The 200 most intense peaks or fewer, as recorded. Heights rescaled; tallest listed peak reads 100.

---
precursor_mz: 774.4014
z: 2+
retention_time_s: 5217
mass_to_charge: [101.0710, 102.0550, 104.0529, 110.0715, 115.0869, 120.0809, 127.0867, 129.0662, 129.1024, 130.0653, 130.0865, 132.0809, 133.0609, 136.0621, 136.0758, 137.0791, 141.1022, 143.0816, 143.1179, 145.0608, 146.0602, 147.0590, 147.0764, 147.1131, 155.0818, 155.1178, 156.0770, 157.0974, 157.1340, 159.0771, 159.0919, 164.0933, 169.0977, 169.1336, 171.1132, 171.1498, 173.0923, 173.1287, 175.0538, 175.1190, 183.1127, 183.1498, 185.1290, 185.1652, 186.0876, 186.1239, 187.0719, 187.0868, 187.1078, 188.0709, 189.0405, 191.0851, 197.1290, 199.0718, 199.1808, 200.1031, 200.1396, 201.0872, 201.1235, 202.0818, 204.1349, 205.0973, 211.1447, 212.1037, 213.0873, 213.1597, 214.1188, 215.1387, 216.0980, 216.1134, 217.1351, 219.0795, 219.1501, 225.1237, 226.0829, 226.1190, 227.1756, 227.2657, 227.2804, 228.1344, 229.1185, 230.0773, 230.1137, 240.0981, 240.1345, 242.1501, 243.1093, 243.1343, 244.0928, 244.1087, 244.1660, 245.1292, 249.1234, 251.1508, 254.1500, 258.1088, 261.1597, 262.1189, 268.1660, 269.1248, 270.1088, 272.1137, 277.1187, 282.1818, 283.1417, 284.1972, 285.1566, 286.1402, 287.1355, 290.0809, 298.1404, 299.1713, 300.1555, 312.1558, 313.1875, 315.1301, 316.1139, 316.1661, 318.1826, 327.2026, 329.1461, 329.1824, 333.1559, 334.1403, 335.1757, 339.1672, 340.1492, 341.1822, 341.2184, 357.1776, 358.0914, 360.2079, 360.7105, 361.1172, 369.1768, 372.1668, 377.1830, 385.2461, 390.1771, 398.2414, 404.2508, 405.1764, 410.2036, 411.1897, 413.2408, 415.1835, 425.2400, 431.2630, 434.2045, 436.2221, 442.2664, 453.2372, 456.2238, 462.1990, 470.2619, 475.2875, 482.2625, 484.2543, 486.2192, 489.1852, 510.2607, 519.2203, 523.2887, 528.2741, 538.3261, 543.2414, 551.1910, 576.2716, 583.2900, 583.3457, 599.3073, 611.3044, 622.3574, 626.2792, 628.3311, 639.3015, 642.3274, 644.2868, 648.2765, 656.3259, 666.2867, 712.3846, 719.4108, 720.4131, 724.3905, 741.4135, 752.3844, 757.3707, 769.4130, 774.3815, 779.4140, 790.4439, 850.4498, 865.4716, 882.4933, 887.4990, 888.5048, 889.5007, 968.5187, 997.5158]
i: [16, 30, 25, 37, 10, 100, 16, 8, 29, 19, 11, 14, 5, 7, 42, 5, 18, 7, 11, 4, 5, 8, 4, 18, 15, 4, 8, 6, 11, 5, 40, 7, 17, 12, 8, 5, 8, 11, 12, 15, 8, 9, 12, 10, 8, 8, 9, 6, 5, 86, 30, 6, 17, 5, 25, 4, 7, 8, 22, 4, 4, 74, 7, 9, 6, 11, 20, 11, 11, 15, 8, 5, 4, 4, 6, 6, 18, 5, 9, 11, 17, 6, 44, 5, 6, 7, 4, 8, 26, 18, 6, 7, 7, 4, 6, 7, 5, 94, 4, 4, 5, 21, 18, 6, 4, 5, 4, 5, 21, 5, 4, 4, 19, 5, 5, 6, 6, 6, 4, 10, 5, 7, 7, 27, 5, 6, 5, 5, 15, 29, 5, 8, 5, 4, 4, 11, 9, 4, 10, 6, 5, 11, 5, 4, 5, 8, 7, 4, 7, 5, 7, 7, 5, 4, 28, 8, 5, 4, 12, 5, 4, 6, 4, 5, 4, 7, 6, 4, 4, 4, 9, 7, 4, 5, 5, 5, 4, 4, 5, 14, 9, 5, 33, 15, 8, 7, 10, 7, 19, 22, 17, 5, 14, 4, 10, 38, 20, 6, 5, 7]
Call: IINELEGIFEGAGW (90%)
Modifications: none
Molecular formula: C72H106N16O22
Calculated monoisotopic mass: 1546.7668 Da
Precursor error: +13.9 ppm
Intensity explained: 31%
Observed mass: 1546.788 Da
Order not shown by the fragments: none
Ion assignments:
ion	m/z
y1	205.0973
y2	262.1189
y3	333.1559
y4	390.1771
y5	519.2203
y6	666.2867
b2	227.1756
b3	341.2184
b4	470.2619
b5	583.3457
b6	712.3846
b7	769.4130
b8	882.4933
y1-H2O	187.0868
y2-H2O	244.1087
y4-H2O	372.1668
y6-H2O	648.2765
b4-NH3	453.2372
b7-NH3	752.3844
b8-NH3	865.4716
a2	199.1808
a4	442.2664
a7	741.4135
int(GAG)	186.0876
int(EGA-H2O)	240.0981
int(EGA)	258.1088
int(LEG)	300.1555
int(EGAG)	315.1301
int(GIF)	318.1826
int(FEG)	334.1403
int(INE-H2O)	339.1672
int(INE)	357.1776
int(FEGA)	405.1764
int(LEGI)	413.2408
int(NELE)	486.2192
imm E	102.0550
imm F	120.0809
imm W	159.0919

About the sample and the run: Protease for the digest: trypsin. MS/MS fragmentation: HCD.